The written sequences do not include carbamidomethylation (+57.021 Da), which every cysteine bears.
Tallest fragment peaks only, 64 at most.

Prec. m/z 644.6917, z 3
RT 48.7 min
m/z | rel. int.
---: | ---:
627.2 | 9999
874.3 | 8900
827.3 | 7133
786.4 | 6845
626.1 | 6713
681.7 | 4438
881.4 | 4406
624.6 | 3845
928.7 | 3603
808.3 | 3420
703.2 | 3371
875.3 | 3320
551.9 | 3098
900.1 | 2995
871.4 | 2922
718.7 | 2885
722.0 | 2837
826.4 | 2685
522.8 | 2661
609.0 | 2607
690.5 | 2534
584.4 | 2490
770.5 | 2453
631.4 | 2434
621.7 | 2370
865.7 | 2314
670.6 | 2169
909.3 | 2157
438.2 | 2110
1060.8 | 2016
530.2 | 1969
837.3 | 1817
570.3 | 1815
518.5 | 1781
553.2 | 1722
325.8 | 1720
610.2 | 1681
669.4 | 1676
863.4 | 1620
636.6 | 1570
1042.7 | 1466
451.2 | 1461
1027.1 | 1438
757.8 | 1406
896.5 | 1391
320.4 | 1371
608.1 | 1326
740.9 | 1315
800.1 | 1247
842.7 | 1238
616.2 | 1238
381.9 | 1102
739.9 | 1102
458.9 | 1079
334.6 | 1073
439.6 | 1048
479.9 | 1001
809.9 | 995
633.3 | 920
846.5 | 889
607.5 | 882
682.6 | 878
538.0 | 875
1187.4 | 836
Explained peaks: 626.1 is y11++, 881.4 is y16++, 690.5 is y12++ or b13++, 553.2 is y5, 896.5 is y8, 739.9 is y13++
Possible peptides:
#1 AVAVIVEIIKQSQGYGEQ, 90%
Mods: none | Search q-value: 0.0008

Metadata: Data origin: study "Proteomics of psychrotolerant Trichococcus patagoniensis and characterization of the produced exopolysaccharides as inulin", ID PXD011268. organism=Trichococcus patagoniensis. Recorded for this sample: strain: DSM 18806T; material: cells; treatment: growth at 30 °C; extract: French press lysate, in-gel tryptic digest; fraction: gel slice b. Digestion protease: trypsin. The instrument in this experiment was LTQ Orbitrap; ions were fragmented by CID. Expect fragment mass errors of up to 0.5 m/z.